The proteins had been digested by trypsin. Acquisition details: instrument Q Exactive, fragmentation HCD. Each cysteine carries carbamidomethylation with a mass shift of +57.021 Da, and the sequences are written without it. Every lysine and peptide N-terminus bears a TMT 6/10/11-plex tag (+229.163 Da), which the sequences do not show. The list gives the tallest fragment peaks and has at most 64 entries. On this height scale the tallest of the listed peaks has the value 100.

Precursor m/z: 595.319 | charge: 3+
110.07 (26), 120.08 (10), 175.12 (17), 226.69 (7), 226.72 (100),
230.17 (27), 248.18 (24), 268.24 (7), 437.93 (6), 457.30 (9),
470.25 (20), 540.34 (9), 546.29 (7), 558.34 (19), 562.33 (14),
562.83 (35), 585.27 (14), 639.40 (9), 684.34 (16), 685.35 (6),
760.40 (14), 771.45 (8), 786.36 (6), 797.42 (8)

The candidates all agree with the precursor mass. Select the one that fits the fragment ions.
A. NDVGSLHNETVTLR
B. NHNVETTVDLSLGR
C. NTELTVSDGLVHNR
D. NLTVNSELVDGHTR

The peptide is NLTVNSELVDGHTR (D). Looking at matched b and y ions, we get 1 for A, 1 for B, 1 for C and 8 for D.

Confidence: 99%
Fragment assignments: 110.07 is immonium H; 175.12 is y1; 230.17 is intact tag; 457.30 is b2; 470.25 is y4; 540.34 is b3-H2O; 558.34 is b3; 585.27 is y5; 639.40 is b4-H2O; 684.34 is y6; 685.35 is y6 13C; 771.45 is b5; 797.42 is y7